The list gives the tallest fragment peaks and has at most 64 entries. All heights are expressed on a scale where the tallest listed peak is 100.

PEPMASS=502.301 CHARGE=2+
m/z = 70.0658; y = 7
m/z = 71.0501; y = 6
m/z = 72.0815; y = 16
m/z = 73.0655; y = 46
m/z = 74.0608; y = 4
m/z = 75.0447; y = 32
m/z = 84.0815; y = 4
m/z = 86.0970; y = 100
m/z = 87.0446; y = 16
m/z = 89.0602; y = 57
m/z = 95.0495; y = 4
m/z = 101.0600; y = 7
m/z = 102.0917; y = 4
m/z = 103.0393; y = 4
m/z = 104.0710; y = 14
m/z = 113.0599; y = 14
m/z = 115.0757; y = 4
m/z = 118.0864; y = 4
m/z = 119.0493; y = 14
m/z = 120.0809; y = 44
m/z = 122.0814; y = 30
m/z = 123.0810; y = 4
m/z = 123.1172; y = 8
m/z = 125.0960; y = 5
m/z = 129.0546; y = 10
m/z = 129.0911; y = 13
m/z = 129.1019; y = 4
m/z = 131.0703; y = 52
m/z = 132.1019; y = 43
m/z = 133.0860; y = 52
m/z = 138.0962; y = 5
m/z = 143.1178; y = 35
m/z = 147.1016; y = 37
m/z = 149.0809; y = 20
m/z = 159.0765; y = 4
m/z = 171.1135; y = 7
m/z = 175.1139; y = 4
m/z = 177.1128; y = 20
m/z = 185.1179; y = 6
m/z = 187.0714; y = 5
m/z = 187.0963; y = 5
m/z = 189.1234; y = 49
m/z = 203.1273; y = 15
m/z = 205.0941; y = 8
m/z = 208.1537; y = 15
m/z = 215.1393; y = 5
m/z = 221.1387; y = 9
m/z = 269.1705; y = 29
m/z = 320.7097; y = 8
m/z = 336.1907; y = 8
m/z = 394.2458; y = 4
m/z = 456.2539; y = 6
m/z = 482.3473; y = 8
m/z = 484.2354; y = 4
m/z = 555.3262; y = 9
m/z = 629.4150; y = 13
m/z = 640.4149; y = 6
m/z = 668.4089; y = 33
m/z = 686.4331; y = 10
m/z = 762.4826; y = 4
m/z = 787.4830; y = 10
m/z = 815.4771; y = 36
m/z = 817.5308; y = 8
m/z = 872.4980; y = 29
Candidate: ADLRVLFGI (very high, 99%)
Chemical formula: C47H78N12O12
Share of listed intensity explained: 38%
Backbone bonds with an ion: 6 of 8
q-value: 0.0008
Precursor neutral mass: 1002.587 Da
Residues the ladder does not order: A1-D2, L3-R4
Peak annotations: 72.08 = Imm-V; 86.10 = Imm-L/I; 120.08 = Imm-F; 132.10 = y1; 159.08 = a2; 171.11 = y2-H2O; 187.07 = b2; 189.12 = y2; 336.19 = y3; 456.25 = b4; 482.35 = internal-LRVL; 555.33 = b5; 640.41 = a6; 668.41 = b6; 787.48 = a7; 815.48 = b7; 817.53 = y7; 872.50 = b8

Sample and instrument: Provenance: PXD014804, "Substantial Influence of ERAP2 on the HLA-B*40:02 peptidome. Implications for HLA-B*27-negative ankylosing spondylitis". The material is from Homo sapiens. Sample details: strain: HMy2.C1R transfected with HLA-B*40:02; material: B lymphoblastoid cells; extract: HLA class I-bound peptides (W6/32 immunoaffinity, acid elution). Undigested sample; no protease applied. Peptides were fragmented with HCD and the spectra were recorded on Q Exactive.